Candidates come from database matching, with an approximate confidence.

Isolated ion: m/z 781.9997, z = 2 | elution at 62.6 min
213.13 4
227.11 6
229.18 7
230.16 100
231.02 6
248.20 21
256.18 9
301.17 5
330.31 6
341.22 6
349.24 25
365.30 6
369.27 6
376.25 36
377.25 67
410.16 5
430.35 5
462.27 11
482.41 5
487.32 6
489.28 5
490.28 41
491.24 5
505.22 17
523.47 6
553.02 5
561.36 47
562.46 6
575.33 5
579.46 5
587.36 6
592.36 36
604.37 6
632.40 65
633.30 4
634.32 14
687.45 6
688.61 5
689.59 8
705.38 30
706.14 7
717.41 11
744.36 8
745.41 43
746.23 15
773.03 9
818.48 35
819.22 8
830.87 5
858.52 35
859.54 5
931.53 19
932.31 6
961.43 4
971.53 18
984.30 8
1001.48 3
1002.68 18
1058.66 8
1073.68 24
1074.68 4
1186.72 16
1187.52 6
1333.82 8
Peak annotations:
y(1)	376.25
y(2)	505.22
y(3)	592.36
y(4)	705.38
y(5)	818.48
y(6)	931.53
y(7)	1002.68
y(8)	1073.68
y(9)	1186.72
b(1)	377.25
b(2)	490.28
b(3)	561.36
b(4)	632.40
b(5)	745.41
b(6)	858.52
b(7)	971.53
b(8)	1058.66
y(2)-H2O	487.32
y(3)-NH3	575.33
y(4)-H2O	687.45
a(1)	349.24
a(2)	462.27
a(4)	604.37
a(5)	717.41
prec-H2O++	773.03
b(2) 13C	491.24
b(3) 13C	562.46
b(4) 13C	633.30
b(5) 13C	746.23
b(6) 13C	859.54
y(8) 13C	1074.68
Shortlist:
1. [TMT6plex]-FIAAIILSEK[TMT6plex] [0.99]
Modifications: a TMT 6/10/11-plex tag on the N-terminus and a TMT 6/10/11-plex tag on K10
Formula: C69[13C]8H129N13[15N]2O18
Precursor error: -0.0 ppm
Bonds covered: 9 of 9
Order taken from the database: none

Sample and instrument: Taxon: Mus musculus. Proteolysis: trypsin. Instrument: Orbitrap Eclipse. Fragment tolerance: 0.5 m/z.